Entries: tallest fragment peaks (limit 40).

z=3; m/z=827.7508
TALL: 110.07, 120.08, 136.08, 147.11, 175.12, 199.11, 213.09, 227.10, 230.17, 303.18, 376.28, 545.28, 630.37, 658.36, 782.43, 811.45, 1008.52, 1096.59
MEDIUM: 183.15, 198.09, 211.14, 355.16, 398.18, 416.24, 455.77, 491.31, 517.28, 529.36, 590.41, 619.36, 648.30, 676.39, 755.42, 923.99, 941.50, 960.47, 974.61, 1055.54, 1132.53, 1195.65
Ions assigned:
ion	m/z
y1 +K[+229.1629]	376.28
y2 +D	491.31
y3 +Q	619.36
y4 +Y	782.43
y6 +PE	1008.52
b2 +[+229.1629]-GE	416.24
b3 +E	545.28
b4 +I	658.36
b5 +P	755.42
b6 +W	941.50
b7 +N	1055.54
y14-NH3(2+)	960.47
a3	517.28
a4	630.37
internal IP-CO	183.15
internal PE-CO	199.11
internal IP	211.14
internal PE	227.10
internal PWN	398.18
imm Y	136.08
intact tag	230.17
Likeliest peptide: [+229.1629]-GEEIPWNM[+15.9949]GTLPEYQDK[+229.1629] (confidence 99%)
PTMs: a TMT 6/10/11-plex tag on the N-terminus, oxidation on M8 and a TMT 6/10/11-plex tag on K17
Intensity explained: 63%
Bonds covered: 11 of 16
Neutral mass: 2480.231 Da

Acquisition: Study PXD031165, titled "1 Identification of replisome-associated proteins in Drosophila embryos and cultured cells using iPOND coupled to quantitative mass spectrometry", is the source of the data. Sample organism: Drosophila melanogaster. Sample conditions: extract: iPOND streptavidin pull-down of EdU-labelled nascent chromatin; multiplexed conditions: EdU pulse and thymidine chase replicates. The sample was digested using trypsin. Fragmentation used: HCD.